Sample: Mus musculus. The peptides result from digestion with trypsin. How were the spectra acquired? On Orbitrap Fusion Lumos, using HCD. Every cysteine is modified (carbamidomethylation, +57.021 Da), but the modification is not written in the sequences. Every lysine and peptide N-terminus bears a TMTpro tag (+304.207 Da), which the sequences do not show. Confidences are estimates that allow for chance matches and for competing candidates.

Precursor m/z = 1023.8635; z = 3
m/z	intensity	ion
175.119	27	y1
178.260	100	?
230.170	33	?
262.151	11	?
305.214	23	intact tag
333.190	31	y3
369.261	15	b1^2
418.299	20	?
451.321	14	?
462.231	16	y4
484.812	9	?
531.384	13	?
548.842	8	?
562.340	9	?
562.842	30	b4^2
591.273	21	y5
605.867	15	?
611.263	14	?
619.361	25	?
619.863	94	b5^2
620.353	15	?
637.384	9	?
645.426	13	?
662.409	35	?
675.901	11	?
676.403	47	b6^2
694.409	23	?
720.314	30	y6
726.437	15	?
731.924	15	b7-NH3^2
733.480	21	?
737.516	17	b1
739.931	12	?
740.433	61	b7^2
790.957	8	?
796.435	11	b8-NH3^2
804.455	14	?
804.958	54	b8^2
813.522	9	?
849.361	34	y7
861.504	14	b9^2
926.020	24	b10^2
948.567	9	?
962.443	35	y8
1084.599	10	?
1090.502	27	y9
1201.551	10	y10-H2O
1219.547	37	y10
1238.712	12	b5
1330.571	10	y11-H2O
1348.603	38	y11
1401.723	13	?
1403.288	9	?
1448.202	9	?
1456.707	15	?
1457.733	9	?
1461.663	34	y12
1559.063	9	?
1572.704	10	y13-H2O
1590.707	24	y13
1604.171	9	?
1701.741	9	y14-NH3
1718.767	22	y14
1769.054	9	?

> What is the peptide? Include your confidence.
KMQQNIQELEEQLEEEESAR, 99%

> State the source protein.
Myosin-9 (Myh9, Q8VDD5), residues 940 to 959.